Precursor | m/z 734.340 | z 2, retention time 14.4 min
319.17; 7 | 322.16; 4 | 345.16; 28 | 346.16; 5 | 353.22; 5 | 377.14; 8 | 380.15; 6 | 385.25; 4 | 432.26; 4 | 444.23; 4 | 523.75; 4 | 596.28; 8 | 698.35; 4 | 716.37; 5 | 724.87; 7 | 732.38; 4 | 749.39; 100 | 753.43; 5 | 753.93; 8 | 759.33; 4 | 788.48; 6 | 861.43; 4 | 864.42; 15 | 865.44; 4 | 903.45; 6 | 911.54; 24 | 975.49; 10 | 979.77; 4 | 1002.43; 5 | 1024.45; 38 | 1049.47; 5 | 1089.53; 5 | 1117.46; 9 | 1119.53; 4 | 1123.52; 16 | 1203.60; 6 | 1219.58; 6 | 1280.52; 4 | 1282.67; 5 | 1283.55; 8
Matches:
1. LAC(+57.02)VC(+57.02)DPGYIGSR (0.99)
Modifications: carbamidomethylation on C3 and carbamidomethylation on C5
Chemical formula: C61H98N18O20S2
Backbone bonds with an ion: 7 of 12
Protein's organism: Mus musculus
Order not fixed by the main ion series: L1-A2, P7-Y9, G11-R13
Identified fragments: 319.17 y3 | 345.16 b3 | 432.26 y4 | 444.23 b4 | 749.39 y7 | 864.42 y8 | 1024.45 y9 | 1123.52 y10 | 1283.55 y11

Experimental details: The sample is from Mus musculus. Enzymatic digestion was performed using trypsin. Peptides were fragmented with HCD and the spectra were recorded on Q Exactive.